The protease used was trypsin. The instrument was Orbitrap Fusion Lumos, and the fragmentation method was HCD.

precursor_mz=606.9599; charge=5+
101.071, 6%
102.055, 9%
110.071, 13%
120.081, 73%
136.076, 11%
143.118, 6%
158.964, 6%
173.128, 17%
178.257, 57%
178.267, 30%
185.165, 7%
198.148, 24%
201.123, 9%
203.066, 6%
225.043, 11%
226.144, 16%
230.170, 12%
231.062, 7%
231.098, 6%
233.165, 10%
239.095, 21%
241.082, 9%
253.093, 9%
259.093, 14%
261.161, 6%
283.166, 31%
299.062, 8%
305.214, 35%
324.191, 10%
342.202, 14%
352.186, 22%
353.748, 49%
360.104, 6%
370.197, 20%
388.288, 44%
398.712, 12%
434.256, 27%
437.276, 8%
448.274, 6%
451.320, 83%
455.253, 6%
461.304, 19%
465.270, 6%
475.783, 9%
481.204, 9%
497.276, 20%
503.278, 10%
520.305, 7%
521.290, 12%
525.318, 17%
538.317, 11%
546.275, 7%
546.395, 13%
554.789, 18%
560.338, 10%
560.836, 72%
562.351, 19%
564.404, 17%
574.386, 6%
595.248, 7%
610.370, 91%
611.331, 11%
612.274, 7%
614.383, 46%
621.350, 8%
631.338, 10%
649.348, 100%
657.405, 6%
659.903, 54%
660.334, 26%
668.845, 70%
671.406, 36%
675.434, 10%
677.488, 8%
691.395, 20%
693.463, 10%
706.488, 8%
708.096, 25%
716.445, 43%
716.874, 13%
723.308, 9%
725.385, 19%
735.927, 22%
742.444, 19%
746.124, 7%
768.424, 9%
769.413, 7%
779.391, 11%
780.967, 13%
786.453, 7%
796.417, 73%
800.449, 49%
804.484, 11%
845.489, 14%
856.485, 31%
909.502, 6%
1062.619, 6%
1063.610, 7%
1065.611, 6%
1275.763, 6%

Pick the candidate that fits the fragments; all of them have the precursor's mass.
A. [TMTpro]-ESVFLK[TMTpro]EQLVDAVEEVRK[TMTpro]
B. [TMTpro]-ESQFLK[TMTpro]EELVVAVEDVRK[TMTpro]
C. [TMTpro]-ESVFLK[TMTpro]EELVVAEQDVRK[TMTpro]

The answer is [TMTpro]-ESQFLK[TMTpro]EELVVAVEDVRK[TMTpro], option B. Matched b and y ion counts: 6 for A, 20 for B and 6 for C.

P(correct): 99%
Fragment annotation: 101.071 immonium Q, 102.055 immonium E, 120.081 immonium F, 231.098 int. EE-CO, 233.165 int. FL-CO, 241.082 int. EE-H2O, 259.093 int. EE, 261.161 int. FL, 305.214 cleaved tag, 324.191 int. ELV-H2O, 342.202 int. ELV, 353.748 y3++, 434.256 b1+, 451.320 y1+, 475.783 y5++, 503.278 b2-H2O+, 521.290 b2+, 525.318 y6++, 546.395 int. LK[TMTpro], 560.836 y7++, 562.351 int. K[TMTpro]E, 610.370 y8++, 621.350 a3+, 631.338 b3-H2O+, 649.348 b3+, 659.903 y9++, 671.406 b6++, 675.434 int. LK[TMTpro]E, 691.395 int. K[TMTpro]EE, 693.463 int. FLK[TMTpro], 706.488 y3+, 708.096 y13+++, 716.445 y10++, 735.927 b7++, 768.424 a4+, 779.391 b4-NH3+, 780.967 y11++, 796.417 b4+, 800.449 b8++, 804.484 y4-NH3+, 845.489 y12++, 909.502 b5+